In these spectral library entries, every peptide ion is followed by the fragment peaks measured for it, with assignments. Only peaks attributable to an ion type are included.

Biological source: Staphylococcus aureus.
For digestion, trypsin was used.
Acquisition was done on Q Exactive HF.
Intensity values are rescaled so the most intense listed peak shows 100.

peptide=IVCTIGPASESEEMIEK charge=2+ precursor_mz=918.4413
BEGIN PEAKS
x=129.102 y=37 = y1-H2O
x=147.113 y=29 = y1
x=185.165 y=99 = a2
x=213.160 y=100 = b2
x=256.129 y=13 = int(PAS)
x=258.145 y=49 = y2-H2O
x=276.155 y=17 = y2
x=286.122 y=25 = int(VCT-H2O)
x=300.138 y=34 = int(CTI-H2O)
x=304.133 y=25 = int(VCT)
x=316.169 y=34 = b3
x=318.147 y=11 = int(CTI)
x=375.170 y=18 = int(CTIG)
x=399.206 y=76 = b4-H2O
x=417.217 y=40 = b4
x=520.280 y=23 = y4
x=649.323 y=22 = y5
x=865.398 y=23 = y7
x=994.441 y=12 = y8
x=1081.472 y=34 = y9
x=1152.508 y=12 = y10
x=1249.561 y=50 = y11
x=1306.583 y=85 = y12
END PEAKS
Est. probability: 99%